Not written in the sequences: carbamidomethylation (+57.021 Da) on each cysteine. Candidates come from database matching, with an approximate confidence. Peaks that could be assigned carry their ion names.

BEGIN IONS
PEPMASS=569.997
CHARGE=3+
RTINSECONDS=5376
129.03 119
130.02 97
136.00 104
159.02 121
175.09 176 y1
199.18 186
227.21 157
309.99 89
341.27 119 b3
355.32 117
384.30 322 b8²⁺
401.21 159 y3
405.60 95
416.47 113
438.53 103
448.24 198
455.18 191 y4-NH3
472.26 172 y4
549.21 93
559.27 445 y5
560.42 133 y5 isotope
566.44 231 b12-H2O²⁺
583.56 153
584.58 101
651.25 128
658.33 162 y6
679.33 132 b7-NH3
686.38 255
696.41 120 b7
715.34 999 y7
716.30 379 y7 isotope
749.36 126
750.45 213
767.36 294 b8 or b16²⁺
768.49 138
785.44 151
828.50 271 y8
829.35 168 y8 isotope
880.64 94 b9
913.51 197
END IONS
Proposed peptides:
1. QVIANGLAILGVSAPER: 99%
Matched intensity: 60%
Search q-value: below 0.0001
Neutral mass: 1706.969 Da

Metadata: Sample from Mycolicibacterium smegmatis. Digested with trypsin. Instrument: Orbitrap Fusion. Fragment m/z values are accurate only to about 0.5.